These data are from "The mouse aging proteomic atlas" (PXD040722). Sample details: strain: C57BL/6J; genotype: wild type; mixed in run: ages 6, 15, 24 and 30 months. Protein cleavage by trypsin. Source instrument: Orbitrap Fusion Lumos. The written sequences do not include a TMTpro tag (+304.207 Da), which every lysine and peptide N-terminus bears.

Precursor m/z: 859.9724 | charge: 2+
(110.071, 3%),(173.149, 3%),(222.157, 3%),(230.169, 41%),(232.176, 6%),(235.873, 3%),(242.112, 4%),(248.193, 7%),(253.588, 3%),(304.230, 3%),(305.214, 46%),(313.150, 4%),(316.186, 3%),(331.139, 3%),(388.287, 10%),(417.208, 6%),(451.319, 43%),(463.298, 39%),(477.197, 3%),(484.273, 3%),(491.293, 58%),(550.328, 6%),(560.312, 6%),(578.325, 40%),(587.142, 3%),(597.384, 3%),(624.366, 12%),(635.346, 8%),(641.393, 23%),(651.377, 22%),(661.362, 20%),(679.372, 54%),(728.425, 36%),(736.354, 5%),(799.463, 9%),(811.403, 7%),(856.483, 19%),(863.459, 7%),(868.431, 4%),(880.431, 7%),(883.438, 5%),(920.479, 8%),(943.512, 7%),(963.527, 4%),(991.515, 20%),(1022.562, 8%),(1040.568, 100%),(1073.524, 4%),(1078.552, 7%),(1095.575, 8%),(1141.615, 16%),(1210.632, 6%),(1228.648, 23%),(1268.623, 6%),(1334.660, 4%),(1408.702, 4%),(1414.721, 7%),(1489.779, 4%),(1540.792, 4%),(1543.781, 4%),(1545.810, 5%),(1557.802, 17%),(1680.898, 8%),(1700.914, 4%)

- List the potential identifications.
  {"WSTPSGASW(+3.99)K": "90%"}

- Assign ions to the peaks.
  m/z 242.112: int. PSG
m/z 305.214: tag ion
m/z 313.150: int. PSGA
m/z 451.319: y1+
m/z 463.298: a1+
m/z 491.293: b1+
m/z 550.328: a2+
m/z 560.312: b2-H2O+
m/z 578.325: b2+
m/z 624.366: y2-NH3+
m/z 641.393: y2+
m/z 651.377: a3+
m/z 661.362: b3-H2O+
m/z 679.372: b3+
m/z 728.425: y3+
m/z 799.463: y4+
m/z 856.483: y5+
m/z 863.459: b5+
m/z 920.479: b6+
m/z 943.512: y6+
m/z 963.527: a7+
m/z 991.515: b7+
m/z 1022.562: y7-H2O+
m/z 1040.568: y7+
m/z 1078.552: b8+
m/z 1141.615: y8+
m/z 1210.632: y9-H2O+
m/z 1228.648: y9+
m/z 1268.623: b9+

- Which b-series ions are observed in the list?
  b1, b2, b3, b5, b6, b7, b8 and b9.